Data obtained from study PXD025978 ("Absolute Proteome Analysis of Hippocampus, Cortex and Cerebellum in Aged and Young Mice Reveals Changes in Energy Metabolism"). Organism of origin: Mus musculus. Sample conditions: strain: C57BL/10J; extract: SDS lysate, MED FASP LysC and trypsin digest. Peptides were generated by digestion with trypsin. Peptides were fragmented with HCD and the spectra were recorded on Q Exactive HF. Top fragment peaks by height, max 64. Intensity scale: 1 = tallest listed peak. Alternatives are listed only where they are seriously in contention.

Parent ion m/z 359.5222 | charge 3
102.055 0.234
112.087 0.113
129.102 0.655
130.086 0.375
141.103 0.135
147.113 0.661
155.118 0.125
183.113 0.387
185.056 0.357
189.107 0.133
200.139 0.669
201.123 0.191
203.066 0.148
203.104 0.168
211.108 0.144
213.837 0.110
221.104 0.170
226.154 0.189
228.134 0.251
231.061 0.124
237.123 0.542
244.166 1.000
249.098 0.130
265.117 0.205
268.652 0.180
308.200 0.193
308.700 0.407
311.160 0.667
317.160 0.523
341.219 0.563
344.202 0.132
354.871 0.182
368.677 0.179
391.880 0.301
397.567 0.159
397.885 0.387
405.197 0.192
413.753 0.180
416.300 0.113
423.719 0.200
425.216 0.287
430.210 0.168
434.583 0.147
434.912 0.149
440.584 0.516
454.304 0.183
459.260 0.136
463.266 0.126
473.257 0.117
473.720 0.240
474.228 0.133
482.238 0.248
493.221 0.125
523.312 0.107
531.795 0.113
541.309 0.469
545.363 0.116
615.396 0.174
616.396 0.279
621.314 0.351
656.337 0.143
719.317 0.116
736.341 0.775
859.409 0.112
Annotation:
- 147.113: y1
- 621.314: y5
- 311.160: y5^2
- 736.341: y6
- 368.677: y6^2
- 425.216: y7^2
- 482.238: y8^2
- 228.134: b2
- 341.219: b3
- 129.102: y1-H2O
- 130.086: y1-NH3
- 719.317: y6-NH3
- 473.720: y8-NH3^2
- 211.108: b2-NH3
- 200.139: a2
- 112.087: Imm-R-NH3
Sequence: LNIDTRNCK, very strong
Monoisotopic mass: 1075.5444 Da
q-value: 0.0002